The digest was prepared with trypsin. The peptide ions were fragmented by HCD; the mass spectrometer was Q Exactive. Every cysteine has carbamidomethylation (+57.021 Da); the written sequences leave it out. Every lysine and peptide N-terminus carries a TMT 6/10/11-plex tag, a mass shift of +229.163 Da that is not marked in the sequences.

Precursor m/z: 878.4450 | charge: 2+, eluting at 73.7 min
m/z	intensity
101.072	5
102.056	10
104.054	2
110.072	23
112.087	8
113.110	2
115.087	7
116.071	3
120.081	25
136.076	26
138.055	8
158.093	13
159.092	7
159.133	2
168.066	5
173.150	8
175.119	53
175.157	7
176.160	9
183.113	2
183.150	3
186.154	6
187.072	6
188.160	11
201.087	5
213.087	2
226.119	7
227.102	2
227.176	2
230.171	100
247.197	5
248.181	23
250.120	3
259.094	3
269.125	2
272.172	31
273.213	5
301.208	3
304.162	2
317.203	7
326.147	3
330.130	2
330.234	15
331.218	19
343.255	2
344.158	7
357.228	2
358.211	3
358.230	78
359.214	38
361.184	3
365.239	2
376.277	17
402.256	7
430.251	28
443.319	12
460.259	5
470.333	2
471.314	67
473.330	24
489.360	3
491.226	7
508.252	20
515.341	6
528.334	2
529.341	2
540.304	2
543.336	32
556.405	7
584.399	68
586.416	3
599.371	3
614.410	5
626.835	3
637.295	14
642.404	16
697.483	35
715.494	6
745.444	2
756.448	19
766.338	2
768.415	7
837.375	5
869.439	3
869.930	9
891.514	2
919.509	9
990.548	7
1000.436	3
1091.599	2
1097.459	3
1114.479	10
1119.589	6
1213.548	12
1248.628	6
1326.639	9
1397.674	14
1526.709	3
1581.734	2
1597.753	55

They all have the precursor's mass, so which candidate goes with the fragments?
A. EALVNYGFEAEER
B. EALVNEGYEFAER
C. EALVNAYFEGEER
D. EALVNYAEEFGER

It is D, EALVNYAEEFGER. For the b and y ions, the match counts are 15 for A, 13 for B, 15 for C and 21 for D.

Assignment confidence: 99%
Peak assignments:
mz,ion
102.056,immonium E
112.087,immonium R-NH3
120.081,immonium F
136.076,immonium Y
158.093,y1-NH3
175.119,y1
230.171,cleaved tag
304.162,y2
330.130,internal AEE
331.218,a1
344.158,y3-NH3
359.214,b1
361.184,y3
402.256,a2
430.251,b2
491.226,y4-NH3
508.252,y4
515.341,a3
543.336,b3
614.410,a4
637.295,y5
642.404,b4
756.448,b5
766.338,y6
837.375,y7
869.439,precursor-H2O^2
869.930,precursor-NH3^2
891.514,a6
919.509,b6
990.548,b7
1000.436,y8
1091.599,a8
1097.459,y9-NH3
1114.479,y9
1119.589,b8
1213.548,y10
1248.628,b9
1326.639,y11
1397.674,y12